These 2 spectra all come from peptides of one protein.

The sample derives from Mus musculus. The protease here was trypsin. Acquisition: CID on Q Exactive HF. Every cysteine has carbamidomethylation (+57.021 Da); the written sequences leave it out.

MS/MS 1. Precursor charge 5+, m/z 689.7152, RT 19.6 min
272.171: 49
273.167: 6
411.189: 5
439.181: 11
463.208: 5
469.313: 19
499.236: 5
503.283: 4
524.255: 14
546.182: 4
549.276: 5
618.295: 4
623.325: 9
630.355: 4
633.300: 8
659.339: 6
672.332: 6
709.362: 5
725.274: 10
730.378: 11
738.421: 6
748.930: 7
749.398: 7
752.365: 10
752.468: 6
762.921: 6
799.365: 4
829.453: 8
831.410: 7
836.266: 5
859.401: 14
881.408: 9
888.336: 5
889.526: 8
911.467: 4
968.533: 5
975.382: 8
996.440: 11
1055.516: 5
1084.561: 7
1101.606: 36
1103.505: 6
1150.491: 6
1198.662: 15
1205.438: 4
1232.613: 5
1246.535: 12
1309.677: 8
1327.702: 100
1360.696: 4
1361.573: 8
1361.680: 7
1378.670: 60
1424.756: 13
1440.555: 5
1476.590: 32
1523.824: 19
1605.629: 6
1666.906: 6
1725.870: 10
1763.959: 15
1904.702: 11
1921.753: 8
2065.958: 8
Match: KVQIPVSHPDPEPVSDNEDDSYDEEVHDPR
Estimated confidence: 0.99
Peak identities: y2 (272.171); y4 (524.255); y5 (623.325); y6 (752.365); y7 (881.408); y8 (996.440); y10 (1246.535); y11 (1361.573); y12 (1476.590); y13 (1605.629); y16 (1921.753); b4 (469.313); b7 (752.468); b8 (889.526); b10 (1101.606); b11 (1198.662); b12 (1327.702); b13 (1424.756); b14 (1523.824); b16 (1725.870); y16-NH3 (1904.702); b12-H2O (1309.677); b17-H2O^2+ (911.467); int. PDPE (439.181); int. PVSHPD (633.300)

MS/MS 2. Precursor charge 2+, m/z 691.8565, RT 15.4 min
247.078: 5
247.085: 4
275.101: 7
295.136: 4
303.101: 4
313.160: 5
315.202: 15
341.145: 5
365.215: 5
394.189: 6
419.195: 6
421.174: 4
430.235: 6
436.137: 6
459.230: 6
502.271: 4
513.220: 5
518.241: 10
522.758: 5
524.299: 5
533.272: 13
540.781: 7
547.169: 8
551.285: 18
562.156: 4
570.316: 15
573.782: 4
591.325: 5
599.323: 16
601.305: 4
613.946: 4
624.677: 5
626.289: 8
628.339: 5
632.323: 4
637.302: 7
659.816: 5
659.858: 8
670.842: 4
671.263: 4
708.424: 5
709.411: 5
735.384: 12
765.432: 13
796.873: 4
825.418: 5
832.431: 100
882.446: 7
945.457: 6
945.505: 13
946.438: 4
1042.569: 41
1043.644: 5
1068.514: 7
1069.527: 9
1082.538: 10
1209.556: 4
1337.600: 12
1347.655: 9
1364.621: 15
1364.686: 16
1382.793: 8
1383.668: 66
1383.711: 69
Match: GEGPPLPPHADPAK
Estimated confidence: 0.99
Peak identities: y3 (315.202); y4 (430.235); y7 (735.384); y8 (832.431); y9 (945.505); y10 (1042.569); y11^2+ (570.316); b4 (341.145); b6 (551.285); b9 (882.446); b11 (1068.514); b6-H2O (533.272)

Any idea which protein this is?
Tight junction protein 1 (Tjp1, P39447).